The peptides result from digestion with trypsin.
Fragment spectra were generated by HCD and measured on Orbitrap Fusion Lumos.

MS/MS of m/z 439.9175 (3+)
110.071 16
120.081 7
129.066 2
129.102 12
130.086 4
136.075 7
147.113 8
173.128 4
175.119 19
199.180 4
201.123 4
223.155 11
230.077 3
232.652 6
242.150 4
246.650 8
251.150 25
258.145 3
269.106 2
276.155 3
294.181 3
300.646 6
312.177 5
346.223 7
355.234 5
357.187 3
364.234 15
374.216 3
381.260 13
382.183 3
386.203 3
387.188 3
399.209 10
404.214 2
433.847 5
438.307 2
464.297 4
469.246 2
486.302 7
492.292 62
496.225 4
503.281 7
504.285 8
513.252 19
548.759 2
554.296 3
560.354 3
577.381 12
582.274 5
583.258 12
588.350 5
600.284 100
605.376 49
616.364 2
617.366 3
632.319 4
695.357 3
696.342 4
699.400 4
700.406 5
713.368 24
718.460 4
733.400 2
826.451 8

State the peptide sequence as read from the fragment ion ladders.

In neutral form, the 3+ precursor at m/z 439.9175 has a mass of 1316.731 Da.

Series: y; read from: C-terminus; start: water plus a proton (19.018):
y1 175.119: +156.101 = R
y2 312.177: +137.058 = H
y3 399.209: +87.032 = S
y4 513.252: +114.043 = N
y5 600.284: +87.032 = S
y6 713.368: +113.084 = L/I
y7 826.451: +113.083 = L/I
Step from the final y ion to the whole peptide (MH+): 491.29 = an unread stretch

Here is the b series, read from the N-terminus and starting from a proton (1.007):
b2 251.150: +250.143 = a gap consistent with H + L/I
b3 364.234: +113.084 = L/I
b4 492.292: +128.058 = Q
b5 605.376: +113.084 = L/I
b6 718.460: +113.084 = L/I

Partial sequence: [gap 250.143]LQLLSNSHR. Mass does not tell L from I, so L stands for either.

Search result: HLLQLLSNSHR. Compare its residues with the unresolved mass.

Gap 250.143 -> HL (250.143)
Total: 1316.731 Da calculated, 1316.731 Da from the precursor.

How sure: confident, 99%
Assigned peaks:
y1	175.119
y2	312.177
y3	399.209
y4	513.252
y5	600.284
y5++	300.646
y6	713.368
y6++	357.187
y7	826.451
b2	251.150
b3	364.234
b4	492.292
b4++	246.650
b5	605.376
b6	718.460
y3-NH3	382.183
y4-NH3	496.225
y5-H2O	582.274
y5-NH3	583.258
y6-H2O	695.357
y6-NH3	696.342
y8-NH3++	469.246
b3-H2O	346.223
b5-NH3	588.350
a2	223.155
a4	464.297
a5	577.381
int. LS-CO	173.128
int. LS	201.123
int. LQ	242.150
int. LLQ	355.234
imm(H)	110.071